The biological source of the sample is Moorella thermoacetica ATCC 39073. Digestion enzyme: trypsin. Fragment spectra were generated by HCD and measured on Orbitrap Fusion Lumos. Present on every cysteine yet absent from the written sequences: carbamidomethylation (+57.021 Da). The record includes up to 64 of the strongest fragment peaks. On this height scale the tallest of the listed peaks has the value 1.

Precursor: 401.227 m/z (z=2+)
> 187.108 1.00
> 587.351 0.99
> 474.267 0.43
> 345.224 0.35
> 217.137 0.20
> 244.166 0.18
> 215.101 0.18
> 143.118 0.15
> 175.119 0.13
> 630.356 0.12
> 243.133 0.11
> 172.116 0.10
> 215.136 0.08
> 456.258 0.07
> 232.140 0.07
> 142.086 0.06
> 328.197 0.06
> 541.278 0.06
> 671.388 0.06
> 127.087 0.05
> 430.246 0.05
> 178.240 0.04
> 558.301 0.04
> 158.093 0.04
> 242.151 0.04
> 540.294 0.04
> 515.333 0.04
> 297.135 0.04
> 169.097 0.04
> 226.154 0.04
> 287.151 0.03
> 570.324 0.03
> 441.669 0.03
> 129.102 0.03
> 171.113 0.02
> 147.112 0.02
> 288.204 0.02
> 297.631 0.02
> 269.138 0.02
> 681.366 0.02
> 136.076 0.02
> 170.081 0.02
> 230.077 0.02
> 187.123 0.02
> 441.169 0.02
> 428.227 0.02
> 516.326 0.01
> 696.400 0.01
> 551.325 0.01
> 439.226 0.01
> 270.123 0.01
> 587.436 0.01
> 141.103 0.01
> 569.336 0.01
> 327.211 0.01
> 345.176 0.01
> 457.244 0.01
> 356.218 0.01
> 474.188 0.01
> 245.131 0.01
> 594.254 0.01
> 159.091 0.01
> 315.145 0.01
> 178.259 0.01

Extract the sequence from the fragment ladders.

The neutral mass is 800.439 Da for the 2+ precursor at m/z 401.227.

Starting from water plus a proton (19.018), the y series reads from the C-terminus:
y1 175.119: +156.101 = R
y2 232.140: +57.021 = G
y3 345.224: +113.084 = L/I
y4 474.267: +129.043 = E
y5 587.351: +113.084 = L/I
Step from the final y ion to the whole peptide (MH+): 214.10 = a gap (could be D + V, in either order)

The steps fix [gap 214.10]LELGR, where a mass stands for residues that they leave open. Leu and Ile weigh the same, so both are written L.

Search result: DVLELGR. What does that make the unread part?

DV weighs 214.095, for the gap of 214.10.
Whole peptide: calculated 800.439 Da, measured 800.439.

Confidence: firm
Labelled peaks:
143.118 → internal-LG-CO
158.093 → y1-NH3+
171.113 → internal-LG
175.119 → y1+
187.108 → a2+
215.101 → b2+
232.140 → y2+
243.133 → internal-LE
327.211 → y3-H2O+
328.197 → y3-NH3+
345.224 → y3+
356.218 → internal-LEL
456.258 → y4-H2O+
457.244 → y4-NH3+
474.267 → y4+
569.336 → y5-H2O+
587.351 → y5+